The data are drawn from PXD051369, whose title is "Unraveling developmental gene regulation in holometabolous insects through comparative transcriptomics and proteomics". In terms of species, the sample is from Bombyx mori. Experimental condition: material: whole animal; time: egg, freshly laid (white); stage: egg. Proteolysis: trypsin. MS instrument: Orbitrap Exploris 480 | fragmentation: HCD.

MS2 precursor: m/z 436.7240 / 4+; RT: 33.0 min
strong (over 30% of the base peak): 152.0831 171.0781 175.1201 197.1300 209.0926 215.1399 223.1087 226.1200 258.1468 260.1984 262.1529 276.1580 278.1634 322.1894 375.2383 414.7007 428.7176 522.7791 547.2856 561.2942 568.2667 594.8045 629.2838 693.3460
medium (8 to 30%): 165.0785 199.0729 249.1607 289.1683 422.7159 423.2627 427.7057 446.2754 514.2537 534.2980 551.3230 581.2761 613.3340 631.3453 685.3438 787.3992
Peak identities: 175.12 [y1] | 262.15 [y2] | 375.24 [y3] | 446.28 [y4] | 787.40 [y7] | 522.78 [y9++] | 594.80 [y11++] | 226.12 [b2-NH3] | 322.19 [b3-H2O]
Possible sequences:
* NKPTDGSTRPEDALSR | confident
Mods: none; Elemental formula: C70H118N24O28; Monoisotopic mass: 1742.8547 Da